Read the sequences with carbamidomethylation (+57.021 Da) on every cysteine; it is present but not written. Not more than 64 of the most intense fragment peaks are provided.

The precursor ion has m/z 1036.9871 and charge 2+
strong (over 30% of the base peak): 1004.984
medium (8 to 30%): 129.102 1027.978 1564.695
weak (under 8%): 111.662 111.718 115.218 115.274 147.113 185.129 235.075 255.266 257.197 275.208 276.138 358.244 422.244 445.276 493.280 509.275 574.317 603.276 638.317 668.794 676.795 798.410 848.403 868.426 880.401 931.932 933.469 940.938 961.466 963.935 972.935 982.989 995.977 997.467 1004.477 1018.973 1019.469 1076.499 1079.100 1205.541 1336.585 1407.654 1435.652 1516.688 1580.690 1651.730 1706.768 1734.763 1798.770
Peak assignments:
147.113	y1
275.208	y2
422.244	y3
509.275	y4
638.317	y5
868.426	y7
997.467	y8
880.401	y14^2+
185.129	b2
798.410	b7
961.466	b8
1076.499	b9
1205.541	b10
603.276	b10^2+
1336.585	b11
668.794	b11^2+
1435.652	b12
1564.695	b13
1651.730	b14
1798.770	b15
963.935	b16^2+
129.102	y1-H2O
257.197	y2-H2O
358.244	y3-CH4SO
445.276	y4-CH4SO
574.317	y5-CH4SO
933.469	y8-CH4SO
848.403	y14-CH4SO^2+
1734.763	b15-CH4SO
1407.654	a12
1004.984	precursor-CH4SO^2+
1027.978	precursor-H2O^2+
Best match: LAEQAERYDEMVESM[Oxidation]KK
Match confidence: near certain, 99%
Other contenders: -
Mods: oxidation on M15
Chemical formula: C86H141N23O32S2
Theoretical neutral mass: 2071.9554 Da
Explained intensity: 79%
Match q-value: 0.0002
Source protein: 14-3-3 protein epsilon (YWHAE, P62258)
Organism: Homo sapiens
Precursor neutral mass: 2071.960 Da
Residues the ladder does not order: L1-A2, Q4-R7

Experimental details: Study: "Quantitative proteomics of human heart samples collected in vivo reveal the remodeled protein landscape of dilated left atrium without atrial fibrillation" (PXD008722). The sample comes from Homo sapiens. Conditions of this sample: material: right atrium biopsy; clinical group: mitral valve regurgitation; fraction: 7. Proteins were cut into peptides with trypsin. How were the spectra acquired? On Q Exactive, using HCD.